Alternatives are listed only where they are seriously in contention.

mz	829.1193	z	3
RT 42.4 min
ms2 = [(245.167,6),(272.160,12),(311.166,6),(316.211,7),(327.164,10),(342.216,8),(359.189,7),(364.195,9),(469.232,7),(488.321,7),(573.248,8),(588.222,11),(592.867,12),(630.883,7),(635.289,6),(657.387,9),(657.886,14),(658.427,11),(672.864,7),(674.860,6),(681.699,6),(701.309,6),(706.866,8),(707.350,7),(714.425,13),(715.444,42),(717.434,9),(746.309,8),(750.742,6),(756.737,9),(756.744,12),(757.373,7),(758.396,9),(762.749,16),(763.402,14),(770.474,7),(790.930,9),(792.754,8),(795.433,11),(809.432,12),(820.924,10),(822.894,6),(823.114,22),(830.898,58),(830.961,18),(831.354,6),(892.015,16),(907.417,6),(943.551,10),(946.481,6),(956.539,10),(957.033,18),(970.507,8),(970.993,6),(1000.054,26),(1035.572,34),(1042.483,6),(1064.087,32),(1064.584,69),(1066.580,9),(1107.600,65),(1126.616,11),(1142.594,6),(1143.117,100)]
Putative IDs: {"TVASGASEQDIIEKIDIGGISLIR": "very strong"}
Modified residues: none; Elemental formula: C107H185N29O38; Share of listed intensity explained: 56%; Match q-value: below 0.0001; From protein: Bifunctional purine biosynthesis protein PurH (purH, A0AAC9CYR3); Residues the ladder does not order: Q9-D10, K14-I15, D16-I17, G19-I20, S21-R24
Ion assignments: 272.160 is b3+; 359.189 is b4+; 469.232 is b6-H2O+; 488.321 is y4+; 592.867 is y11++; 657.387 is y12++; 658.427 is y6+; 715.444 is y7+; 770.474 is y14++; 795.433 is y23+++; 823.114 is precursor-H2O+++; 892.015 is y16++; 943.551 is y9+; 956.539 is y17++; 957.033 is y17++ isotope; 1000.054 is y18++; 1035.572 is y19++; 1064.087 is y20++; 1064.584 is y20++ isotope; 1107.600 is y21++; 1143.117 is y22++

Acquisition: The sample was obtained from Flavobacterium sp. F52. Experimental condition: material: whole cells; medium: minimal A medium with glucose. The protease here was trypsin. Spectra were acquired on Orbitrap Fusion.